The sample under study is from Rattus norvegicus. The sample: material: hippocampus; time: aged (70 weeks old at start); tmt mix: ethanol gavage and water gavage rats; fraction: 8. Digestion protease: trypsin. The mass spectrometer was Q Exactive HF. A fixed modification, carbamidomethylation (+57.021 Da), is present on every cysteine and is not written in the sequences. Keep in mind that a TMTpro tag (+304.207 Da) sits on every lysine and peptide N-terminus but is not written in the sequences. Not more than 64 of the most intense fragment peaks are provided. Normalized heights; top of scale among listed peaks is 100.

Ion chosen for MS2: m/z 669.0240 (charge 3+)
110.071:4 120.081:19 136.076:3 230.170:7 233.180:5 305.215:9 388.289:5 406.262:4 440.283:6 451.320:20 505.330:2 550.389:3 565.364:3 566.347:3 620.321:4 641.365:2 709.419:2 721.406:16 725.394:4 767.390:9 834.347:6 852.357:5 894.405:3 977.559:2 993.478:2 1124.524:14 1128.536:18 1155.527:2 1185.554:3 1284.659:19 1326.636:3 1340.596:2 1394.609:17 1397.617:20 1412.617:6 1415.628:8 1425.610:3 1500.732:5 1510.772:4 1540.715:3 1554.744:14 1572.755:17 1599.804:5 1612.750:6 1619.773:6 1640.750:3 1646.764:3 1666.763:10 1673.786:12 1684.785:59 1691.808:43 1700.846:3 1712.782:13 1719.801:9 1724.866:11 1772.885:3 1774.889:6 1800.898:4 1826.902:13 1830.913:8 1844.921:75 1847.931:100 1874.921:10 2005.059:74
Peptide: unidentified